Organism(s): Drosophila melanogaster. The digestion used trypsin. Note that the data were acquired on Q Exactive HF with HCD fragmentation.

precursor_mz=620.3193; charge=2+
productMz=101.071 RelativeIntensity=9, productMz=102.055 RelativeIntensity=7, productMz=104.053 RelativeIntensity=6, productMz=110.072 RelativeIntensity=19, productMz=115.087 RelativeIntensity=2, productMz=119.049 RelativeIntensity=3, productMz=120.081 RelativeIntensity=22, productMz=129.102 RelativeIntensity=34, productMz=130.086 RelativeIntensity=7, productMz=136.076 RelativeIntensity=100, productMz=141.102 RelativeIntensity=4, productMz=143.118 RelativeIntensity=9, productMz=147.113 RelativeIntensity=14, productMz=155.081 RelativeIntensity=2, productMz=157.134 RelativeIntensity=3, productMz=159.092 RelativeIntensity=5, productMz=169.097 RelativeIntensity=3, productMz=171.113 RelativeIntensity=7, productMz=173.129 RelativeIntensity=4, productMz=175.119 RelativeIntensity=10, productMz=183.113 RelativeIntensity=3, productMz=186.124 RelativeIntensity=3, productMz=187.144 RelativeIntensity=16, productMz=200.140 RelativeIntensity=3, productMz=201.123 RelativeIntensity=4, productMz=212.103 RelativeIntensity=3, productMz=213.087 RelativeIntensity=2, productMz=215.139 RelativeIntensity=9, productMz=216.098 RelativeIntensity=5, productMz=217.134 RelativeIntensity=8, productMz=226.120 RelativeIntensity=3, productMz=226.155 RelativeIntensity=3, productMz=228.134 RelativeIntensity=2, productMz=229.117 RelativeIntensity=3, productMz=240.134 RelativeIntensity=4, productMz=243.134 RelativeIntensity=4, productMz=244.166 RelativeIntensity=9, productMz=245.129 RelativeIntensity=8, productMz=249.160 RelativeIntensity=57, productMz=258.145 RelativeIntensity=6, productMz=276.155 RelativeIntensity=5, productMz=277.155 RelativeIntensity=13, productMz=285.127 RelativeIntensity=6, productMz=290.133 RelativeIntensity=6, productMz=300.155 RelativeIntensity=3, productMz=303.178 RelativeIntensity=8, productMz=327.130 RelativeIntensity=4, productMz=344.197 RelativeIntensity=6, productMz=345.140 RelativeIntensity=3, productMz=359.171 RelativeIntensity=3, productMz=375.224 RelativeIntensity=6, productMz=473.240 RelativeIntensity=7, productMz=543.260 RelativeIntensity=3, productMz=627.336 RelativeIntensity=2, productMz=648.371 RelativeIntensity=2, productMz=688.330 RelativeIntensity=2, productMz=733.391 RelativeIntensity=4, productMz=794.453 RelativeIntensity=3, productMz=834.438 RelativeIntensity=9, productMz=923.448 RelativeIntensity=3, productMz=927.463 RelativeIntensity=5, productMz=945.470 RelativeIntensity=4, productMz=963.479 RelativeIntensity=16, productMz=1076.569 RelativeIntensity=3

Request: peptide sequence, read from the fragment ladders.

With a charge of 2+, the precursor at m/z 620.3193 amounts to 1238.624 Da as a neutral molecule.

Reading the y ions from the C-terminus, with water plus a proton (19.018) as the start:
y1 147.113: +128.095 = K
y2 276.155: +129.042 = E
y3 375.224: +99.069 = V
y? 733.391: +358.167 = a gap of unknown composition
y? 834.438: +101.047 = T
y? 963.479: +129.041 = E
y? 1076.569: +113.090 = L/I
Difference between MH+ and the last y ion: 163.06 = Y

Combined: YLET<358.167>VEK. These steps give only the mass of each gap. Leu and Ile weigh the same, so both are written L.

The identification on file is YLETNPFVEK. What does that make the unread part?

- NPF: calculated 358.164, observed 358.167
Whole peptide: calculated 1238.618 Da, measured 1238.624.

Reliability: 99%
Marked peaks:
102.055	imm E
120.081	imm F
129.102	y1-H2O
130.086	y1-NH3
136.076	imm Y
147.113	y1
201.123	int. VE-CO
212.103	int. NP
215.139	int. LE-CO
216.098	int. TN
217.134	int. PF-CO
229.117	int. VE
243.134	int. LE
245.129	int. PF
249.160	a2
258.145	y2-H2O
276.155	y2
277.155	b2
327.130	int. ETN-H2O
344.197	int. PFV
345.140	int. ETN
359.171	int. NPF
375.224	y3
473.240	y8-H2O++
733.391	y6
834.438	y7
945.470	y8-H2O
963.479	y8
1076.569	y9